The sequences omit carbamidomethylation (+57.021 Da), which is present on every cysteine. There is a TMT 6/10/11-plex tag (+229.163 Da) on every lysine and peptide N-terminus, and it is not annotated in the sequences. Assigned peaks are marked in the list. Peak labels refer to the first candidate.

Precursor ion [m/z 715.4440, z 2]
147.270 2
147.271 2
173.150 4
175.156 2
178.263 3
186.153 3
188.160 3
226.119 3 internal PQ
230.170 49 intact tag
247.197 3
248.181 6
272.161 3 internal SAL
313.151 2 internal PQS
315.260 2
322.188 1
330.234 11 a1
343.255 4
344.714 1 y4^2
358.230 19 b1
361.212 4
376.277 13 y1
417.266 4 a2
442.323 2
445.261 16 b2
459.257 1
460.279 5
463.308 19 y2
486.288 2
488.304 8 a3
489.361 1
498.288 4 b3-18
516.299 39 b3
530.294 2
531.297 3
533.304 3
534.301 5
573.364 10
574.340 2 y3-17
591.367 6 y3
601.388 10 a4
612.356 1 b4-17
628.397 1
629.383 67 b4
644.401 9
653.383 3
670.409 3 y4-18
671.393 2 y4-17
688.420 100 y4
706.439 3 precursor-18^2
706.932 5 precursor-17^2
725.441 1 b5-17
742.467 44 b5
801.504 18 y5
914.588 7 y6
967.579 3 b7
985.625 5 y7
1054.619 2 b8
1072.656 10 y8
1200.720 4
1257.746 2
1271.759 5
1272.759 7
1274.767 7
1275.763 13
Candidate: QSALLPQSK, high
Modified residues: only the fixed ones | Calculated monoisotopic mass: 1428.8706 Da | Precursor error: +2.0 ppm | Matched intensity: 80% | Bonds covered: 8 of 8 | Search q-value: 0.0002 | Neutral mass: 1428.873 Da

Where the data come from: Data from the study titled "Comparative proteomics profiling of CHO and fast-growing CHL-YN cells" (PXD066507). Species sampled: Cricetulus griseus. The study compares the proteomes of antibody-producing Chinese hamster lung (CHL-YN) cells, antibody-producing CHO-K1 cells and Chinese hamster lung tissue. The aim is to find which features of the fast-growing CHL-YN host come from the tissue and which are unique to the cell line. Biological triplicates of each group were TMT10plex-labelled, pooled and fractionated into 24 fractions, so each run holds all groups. Experimental condition: tmt channels: CHO-K1-IgG cells, CHL-YN-IgG cells, lung tissue (triplicates); fraction: 12. Peptides were produced with trypsin as the protease. Fragmentation by HCD; spectra measured on Orbitrap Fusion Lumos.